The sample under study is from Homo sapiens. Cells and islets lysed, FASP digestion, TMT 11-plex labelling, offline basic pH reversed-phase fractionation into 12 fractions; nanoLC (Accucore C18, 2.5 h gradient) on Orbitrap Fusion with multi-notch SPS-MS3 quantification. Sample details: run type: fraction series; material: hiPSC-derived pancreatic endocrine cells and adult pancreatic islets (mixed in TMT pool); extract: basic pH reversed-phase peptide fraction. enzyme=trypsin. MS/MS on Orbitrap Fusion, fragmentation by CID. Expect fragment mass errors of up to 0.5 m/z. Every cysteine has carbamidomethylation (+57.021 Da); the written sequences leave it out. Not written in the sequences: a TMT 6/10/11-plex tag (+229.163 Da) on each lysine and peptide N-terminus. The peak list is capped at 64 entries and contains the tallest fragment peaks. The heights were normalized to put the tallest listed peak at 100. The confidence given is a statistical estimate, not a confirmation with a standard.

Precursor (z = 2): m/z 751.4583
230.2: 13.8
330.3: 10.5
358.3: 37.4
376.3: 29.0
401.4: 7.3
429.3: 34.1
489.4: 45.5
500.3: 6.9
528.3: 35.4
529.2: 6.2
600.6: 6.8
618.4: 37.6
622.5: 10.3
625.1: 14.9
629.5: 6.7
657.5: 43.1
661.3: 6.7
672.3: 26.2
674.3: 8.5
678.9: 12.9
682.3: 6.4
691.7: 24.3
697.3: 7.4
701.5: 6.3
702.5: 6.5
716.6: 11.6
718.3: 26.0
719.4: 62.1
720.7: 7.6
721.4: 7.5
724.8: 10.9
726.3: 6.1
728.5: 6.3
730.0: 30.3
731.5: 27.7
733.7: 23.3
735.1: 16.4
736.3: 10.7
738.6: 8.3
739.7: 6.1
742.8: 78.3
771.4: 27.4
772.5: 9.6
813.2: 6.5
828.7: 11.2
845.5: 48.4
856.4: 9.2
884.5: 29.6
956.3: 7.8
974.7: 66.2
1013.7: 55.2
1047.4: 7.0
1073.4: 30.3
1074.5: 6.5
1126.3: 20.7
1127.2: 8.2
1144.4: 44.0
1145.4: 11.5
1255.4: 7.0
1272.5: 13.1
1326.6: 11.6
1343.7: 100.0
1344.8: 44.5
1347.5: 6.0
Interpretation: QAVENIELK (confidence 90%)
PTMs: only the fixed ones; Theoretical neutral mass: 1500.8917 Da; Mass error: +6.9 ppm; Cleavages seen: 8 of 8; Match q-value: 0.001; Organism: Homo sapiens; Neutral mass: 1500.902 Da
Explained peaks: precursor-H2O++ 742.8, y6 974.7, b7 1013.7, y5 845.5, y2 489.4, y8 1144.4, b4 657.5, y3 618.4, b1 358.3, b3 528.3, b2 429.3, y7 1073.4, b6 884.5, y1 376.3, y4 731.5, b5 771.4, y8 iso1 1145.4, a1 330.3, b5 iso1 772.5, a2 401.4, a3 500.3, y3-H2O 600.6, a4 629.5, y7 iso1 1074.5, b3 iso1 529.2